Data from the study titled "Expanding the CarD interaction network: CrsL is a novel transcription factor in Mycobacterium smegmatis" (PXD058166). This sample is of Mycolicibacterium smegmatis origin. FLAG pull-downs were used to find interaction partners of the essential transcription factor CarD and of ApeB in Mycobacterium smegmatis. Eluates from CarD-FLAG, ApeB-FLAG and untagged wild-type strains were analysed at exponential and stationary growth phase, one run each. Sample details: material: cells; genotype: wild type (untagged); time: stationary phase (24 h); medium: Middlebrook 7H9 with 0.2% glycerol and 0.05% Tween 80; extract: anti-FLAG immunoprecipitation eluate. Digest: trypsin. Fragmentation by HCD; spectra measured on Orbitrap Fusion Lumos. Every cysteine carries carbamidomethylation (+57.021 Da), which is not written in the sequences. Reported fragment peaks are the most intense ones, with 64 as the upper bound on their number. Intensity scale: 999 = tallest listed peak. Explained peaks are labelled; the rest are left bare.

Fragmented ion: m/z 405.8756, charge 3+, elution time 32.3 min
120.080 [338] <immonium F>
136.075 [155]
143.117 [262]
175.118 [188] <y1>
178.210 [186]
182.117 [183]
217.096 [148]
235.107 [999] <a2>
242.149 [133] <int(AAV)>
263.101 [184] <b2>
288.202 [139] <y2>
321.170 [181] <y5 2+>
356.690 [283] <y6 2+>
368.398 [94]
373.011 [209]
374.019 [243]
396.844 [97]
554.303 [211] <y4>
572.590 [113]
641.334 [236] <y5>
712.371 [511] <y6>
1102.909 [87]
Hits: {"DFAAVASHELR": "99%"}
Share of listed intensity explained: 66% | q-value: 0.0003 | Stretches of unproven order: D1-F2, A3-V5, H8-E9